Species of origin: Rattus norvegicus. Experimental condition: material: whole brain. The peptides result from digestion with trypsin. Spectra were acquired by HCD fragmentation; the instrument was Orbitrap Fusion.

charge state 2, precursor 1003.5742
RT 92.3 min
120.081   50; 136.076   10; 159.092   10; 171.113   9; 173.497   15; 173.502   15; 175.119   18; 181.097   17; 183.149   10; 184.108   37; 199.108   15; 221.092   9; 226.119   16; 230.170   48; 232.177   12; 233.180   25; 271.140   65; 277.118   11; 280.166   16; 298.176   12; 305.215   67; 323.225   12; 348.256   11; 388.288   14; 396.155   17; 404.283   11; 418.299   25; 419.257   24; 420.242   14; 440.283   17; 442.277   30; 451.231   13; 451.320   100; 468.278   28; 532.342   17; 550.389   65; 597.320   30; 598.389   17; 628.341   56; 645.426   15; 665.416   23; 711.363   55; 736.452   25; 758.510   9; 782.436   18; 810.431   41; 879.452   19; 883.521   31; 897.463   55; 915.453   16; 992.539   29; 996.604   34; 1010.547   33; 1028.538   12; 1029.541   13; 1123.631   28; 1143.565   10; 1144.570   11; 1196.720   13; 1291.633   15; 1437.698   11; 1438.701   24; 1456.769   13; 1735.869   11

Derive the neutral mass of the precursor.
2005.134 Da; that is (m/z − 1.00728) times 2.

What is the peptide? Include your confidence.
[TMTpro]-YENVSILFADVK[TMTpro]
Match probability: 99%

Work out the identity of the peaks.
{"451.32": "y1", "550.39": "y2", "665.42": "y3", "736.45": "y4", "883.52": "y5", "996.60": "y6", "1196.72": "y8", "468.28": "b1", "597.32": "b2", "711.36": "b3", "810.43": "b4", "897.46": "b5", "1010.55": "b6", "1123.63": "b7", "1456.77": "b10", "879.45": "b5-H2O", "992.54": "b6-H2O", "440.28": "a1", "782.44": "a4", "120.08": "F immonium", "136.08": "Y immonium", "305.22": "whole tag"}

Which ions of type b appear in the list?
b1, b2, b3, b4, b5, b6, b7 and b10.

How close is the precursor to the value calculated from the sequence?
The deviation from the calculated m/z of 1003.5763 is -2.1 ppm.

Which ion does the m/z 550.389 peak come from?
m/z 550.389, ion y2, the last 2 residues (VK), charge 1+.